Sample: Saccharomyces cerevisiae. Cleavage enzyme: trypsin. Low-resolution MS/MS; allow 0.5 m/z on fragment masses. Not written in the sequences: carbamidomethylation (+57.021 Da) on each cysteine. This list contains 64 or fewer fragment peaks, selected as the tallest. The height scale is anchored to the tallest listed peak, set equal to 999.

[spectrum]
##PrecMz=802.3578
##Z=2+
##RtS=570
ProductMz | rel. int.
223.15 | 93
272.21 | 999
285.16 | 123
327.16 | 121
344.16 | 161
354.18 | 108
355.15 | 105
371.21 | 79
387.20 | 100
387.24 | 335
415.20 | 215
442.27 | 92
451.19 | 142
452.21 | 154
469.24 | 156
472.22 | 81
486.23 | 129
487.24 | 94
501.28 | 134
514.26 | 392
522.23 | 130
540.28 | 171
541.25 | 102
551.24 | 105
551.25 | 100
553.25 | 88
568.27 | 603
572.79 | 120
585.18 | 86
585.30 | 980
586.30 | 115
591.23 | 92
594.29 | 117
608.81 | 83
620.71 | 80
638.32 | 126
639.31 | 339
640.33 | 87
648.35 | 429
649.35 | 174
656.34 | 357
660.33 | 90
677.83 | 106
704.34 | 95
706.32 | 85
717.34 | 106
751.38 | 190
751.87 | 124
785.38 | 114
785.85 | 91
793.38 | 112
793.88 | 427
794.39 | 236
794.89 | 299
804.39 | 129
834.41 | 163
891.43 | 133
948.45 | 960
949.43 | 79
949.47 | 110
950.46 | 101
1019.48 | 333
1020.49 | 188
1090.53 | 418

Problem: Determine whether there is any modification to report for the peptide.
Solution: No, none.

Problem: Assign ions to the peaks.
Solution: 272.21 -> y2 | 387.24 -> y3 | 501.28 -> y4 | 648.35 -> y5 | 834.41 -> y7 | 891.43 -> y8 | 948.45 -> y9 | 1019.48 -> y10 | 1090.53 -> y11 | 717.34 -> y14^2 | 514.26 -> b5 | 585.30 -> b6 | 656.34 -> b7 | 568.27 -> b6-NH3 | 638.32 -> b7-H2O | 639.31 -> b7-NH3 | 486.23 -> a5 | 793.38 -> precursor-H2O^2 | 586.30 -> b6 M+1 | 640.33 -> b7-NH3 M+1 | 649.35 -> y5 M+1 | 949.43 -> y9 M+1 | 1020.49 -> y10 M+1

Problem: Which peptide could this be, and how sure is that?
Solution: AVDNNAAGGGEFNDPR [almost certain]

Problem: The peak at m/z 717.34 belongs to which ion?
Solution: mz=717.34; ion=y14^2; description=the last 14 residues (DNNAAGGGEFNDPR), charge 2+